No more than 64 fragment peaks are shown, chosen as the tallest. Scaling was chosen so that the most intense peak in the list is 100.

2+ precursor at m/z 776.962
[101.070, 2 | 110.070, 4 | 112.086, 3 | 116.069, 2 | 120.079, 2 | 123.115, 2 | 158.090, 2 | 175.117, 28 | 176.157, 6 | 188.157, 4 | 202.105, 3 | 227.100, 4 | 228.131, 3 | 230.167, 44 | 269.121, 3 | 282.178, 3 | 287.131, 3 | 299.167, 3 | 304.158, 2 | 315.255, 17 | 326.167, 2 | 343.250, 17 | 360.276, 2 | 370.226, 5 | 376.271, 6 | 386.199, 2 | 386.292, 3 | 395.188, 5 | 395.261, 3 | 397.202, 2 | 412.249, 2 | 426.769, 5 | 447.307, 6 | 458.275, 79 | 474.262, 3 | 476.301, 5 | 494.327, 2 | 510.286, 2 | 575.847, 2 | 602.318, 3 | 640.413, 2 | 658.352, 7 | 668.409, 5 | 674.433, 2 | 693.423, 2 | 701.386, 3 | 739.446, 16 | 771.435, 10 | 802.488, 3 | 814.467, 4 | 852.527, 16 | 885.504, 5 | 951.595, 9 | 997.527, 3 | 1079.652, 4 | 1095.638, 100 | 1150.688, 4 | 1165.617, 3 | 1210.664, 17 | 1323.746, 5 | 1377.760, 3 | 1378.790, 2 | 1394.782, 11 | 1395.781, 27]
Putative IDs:
1) (+229.16)-IDPLALVQAVER	0.99
PTMs: a TMT 6/10/11-plex tag on the N-terminus
Calculated monoisotopic mass: 1551.9187 Da
Explained intensity: 74%
Bond coverage: 10 of 11
Order not shown by the fragments: P3-L4
Peak annotations:
[101.070, 2 <imm Q> | 110.070, 4 <?> | 112.086, 3 <imm R-NH3> | 116.069, 2 <?> | 120.079, 2 <?> | 123.115, 2 <?> | 158.090, 2 <y1-NH3> | 175.117, 28 <y1> | 176.157, 6 <?> | 188.157, 4 <?> | 202.105, 3 <?> | 227.100, 4 <?> | 228.131, 3 <internal VQ> | 230.167, 44 <tag ion> | 269.121, 3 <?> | 282.178, 3 <internal PLA> | 287.131, 3 <y2-NH3> | 299.167, 3 <internal VQA> | 304.158, 2 <y2> | 315.255, 17 <a1> | 326.167, 2 <internal DPL> | 343.250, 17 <b1> | 360.276, 2 <?> | 370.226, 5 <?> | 376.271, 6 <?> | 386.199, 2 <y3-NH3> | 386.292, 3 <?> | 395.188, 5 <?> | 395.261, 3 <internal PLAL> | 397.202, 2 <internal DPLA> | 412.249, 2 <internal ALVQ> | 426.769, 5 <?> | 447.307, 6 <?> | 458.275, 79 <b2> | 474.262, 3 <y4> | 476.301, 5 <?> | 494.327, 2 <internal PLALV> | 510.286, 2 <?> | 575.847, 2 <?> | 602.318, 3 <y5> | 640.413, 2 <a4> | 658.352, 7 <?> | 668.409, 5 <b4> | 674.433, 2 <?> | 693.423, 2 <?> | 701.386, 3 <y6> | 739.446, 16 <b5> | 771.435, 10 <?> | 802.488, 3 <?> | 814.467, 4 <y7> | 852.527, 16 <b6> | 885.504, 5 <y8> | 951.595, 9 <b7> | 997.527, 3 <?> | 1079.652, 4 <b8> | 1095.638, 100 <y10> | 1150.688, 4 <b9> | 1165.617, 3 <?> | 1210.664, 17 <y11> | 1323.746, 5 <?> | 1377.760, 3 <?> | 1378.790, 2 <b11> | 1394.782, 11 <?> | 1395.781, 27 <?>]

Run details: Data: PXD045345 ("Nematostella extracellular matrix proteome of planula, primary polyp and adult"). Species sampled: Nematostella vectensis. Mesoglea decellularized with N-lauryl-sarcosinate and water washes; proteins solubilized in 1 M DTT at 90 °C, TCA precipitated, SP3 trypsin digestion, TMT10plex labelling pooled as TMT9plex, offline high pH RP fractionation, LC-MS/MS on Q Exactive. Experimental condition: material: decellularized mesoglea (extracellular matrix). Protein digestion was performed with trypsin. Instrument used: Q Exactive.